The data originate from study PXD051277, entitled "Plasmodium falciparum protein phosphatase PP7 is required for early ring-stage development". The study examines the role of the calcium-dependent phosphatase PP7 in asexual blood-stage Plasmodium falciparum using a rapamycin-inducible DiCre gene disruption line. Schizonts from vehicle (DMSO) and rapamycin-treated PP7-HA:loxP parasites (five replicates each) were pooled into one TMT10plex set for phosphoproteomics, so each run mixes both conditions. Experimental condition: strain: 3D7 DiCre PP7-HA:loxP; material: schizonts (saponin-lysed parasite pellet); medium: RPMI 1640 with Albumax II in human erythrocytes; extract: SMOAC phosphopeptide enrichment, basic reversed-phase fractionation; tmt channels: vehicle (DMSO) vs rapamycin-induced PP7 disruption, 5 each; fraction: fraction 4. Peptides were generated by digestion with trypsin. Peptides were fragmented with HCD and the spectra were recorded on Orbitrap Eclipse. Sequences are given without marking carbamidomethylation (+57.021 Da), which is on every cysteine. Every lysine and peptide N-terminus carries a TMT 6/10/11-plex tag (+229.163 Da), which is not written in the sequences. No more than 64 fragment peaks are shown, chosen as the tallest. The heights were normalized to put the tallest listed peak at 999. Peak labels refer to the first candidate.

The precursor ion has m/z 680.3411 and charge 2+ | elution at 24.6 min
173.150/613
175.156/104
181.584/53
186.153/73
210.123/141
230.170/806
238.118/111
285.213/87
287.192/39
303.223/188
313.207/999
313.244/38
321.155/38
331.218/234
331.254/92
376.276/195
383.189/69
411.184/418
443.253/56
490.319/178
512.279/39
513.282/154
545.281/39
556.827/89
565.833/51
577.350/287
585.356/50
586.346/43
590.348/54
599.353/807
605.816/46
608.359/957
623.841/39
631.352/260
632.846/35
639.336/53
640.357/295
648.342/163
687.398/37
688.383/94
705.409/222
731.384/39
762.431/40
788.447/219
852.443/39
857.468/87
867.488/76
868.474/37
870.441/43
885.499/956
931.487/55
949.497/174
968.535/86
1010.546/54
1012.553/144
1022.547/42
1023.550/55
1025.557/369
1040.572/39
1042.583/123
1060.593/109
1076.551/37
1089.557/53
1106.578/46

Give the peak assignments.
ion	m/z
y6-64	885.50
whole tag	230.17
b1	411.18
y3	577.35
parent-98(2+)	631.35
y4	705.41
y5-64	788.45
y1	376.28
y2	490.32
y6	949.50
parent-64(2+)	648.34
y4-17	688.38
a1	383.19
y6-18	931.49
y5	852.44
y4-18	687.40

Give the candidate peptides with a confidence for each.
T[+79.9663]PM[+15.9949]QSNK
Match confidence: very strong, 99%

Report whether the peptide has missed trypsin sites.
No, none.

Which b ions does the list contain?
b1.